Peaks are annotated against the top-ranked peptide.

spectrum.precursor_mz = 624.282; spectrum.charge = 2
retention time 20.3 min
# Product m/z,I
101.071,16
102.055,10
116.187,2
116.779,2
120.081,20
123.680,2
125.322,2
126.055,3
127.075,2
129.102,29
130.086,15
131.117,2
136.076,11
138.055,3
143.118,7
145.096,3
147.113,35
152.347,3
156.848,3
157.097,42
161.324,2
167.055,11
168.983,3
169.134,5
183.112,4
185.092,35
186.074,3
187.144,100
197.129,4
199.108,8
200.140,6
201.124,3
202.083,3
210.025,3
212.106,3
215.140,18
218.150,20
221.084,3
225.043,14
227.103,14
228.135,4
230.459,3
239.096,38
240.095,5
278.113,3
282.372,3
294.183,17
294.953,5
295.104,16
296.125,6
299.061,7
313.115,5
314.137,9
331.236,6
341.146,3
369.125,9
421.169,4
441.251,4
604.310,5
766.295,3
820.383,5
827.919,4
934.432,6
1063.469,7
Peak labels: immonium E (102.06); immonium F (120.08); y1-H2O (129.10); y1-NH3 (130.09); immonium Y (136.08); y1 (147.11); a2 (157.10); b2 (185.09); y2 (294.18); b3-H2O (296.13); b3 (314.14); int PEN (341.15); y3 (441.25); y4 (604.31); y6 (820.38); y7 (934.43); y8 (1063.47)
Possible identities:
- SPENSEYFFK, confident
PTMs: none | Chemical formula: C58H78N12O19 | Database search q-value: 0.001 | Order not shown by the fragments: S1-P2, S5-E6

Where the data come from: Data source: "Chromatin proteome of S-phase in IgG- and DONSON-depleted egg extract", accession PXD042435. organism=Xenopus laevis. Recorded for this sample: material: egg extract replicating chromatin; fraction: band 04. Protease: trypsin. Mass spectrometer: Orbitrap Fusion Lumos.